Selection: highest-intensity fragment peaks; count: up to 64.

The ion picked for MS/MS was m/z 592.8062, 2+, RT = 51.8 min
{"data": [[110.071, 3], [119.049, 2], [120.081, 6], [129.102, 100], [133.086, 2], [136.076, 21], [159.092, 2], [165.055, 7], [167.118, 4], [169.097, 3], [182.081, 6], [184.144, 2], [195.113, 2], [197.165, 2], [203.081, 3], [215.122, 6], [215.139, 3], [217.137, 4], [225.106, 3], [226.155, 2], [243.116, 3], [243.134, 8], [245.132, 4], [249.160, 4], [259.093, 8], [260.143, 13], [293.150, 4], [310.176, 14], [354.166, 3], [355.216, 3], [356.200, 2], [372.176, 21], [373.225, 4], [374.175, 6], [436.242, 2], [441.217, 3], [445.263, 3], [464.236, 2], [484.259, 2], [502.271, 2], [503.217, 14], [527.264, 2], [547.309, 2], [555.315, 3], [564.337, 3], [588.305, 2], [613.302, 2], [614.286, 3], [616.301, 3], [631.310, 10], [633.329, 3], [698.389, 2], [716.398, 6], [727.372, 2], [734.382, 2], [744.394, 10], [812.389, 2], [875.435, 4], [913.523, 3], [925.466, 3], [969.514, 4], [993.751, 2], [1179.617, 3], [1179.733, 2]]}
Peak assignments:
mz,ion
182.081,y1 +Y
310.176,y2 +K
441.217,y3 +M
812.389,y6 +EEI
925.466,y7 +L
260.143,b2 +KM
373.225,b3 +L
502.271,b4 +E
631.310,b5 +E
744.394,b6 +I
875.435,b7 +M
293.150,y2-NH3
243.116,b2-NH3
355.216,b3-H2O
356.200,b3-NH3
484.259,b4-H2O
613.302,b5-H2O
614.286,b5-NH3
727.372,b6-NH3
716.398,a6
354.166,int. LEE-H2O
372.176,int. LEE
374.175,int. MLE
503.217,int. MLEE
136.076,immonium Y
Leading candidate: KMLEEIMKY 99%
Share of listed intensity explained: 42% | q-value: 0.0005 | Protein match: Fibrinogen gamma chain (FGG, P02679) | Location: 114-122 | Observed mass: 1183.598 Da

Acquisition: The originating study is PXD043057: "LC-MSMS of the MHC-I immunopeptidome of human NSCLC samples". Material from Homo sapiens was analysed. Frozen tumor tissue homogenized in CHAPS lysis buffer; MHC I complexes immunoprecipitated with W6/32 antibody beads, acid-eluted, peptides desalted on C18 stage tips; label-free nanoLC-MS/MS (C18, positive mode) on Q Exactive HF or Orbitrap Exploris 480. The peptides went into the measurement without being digested by a protease.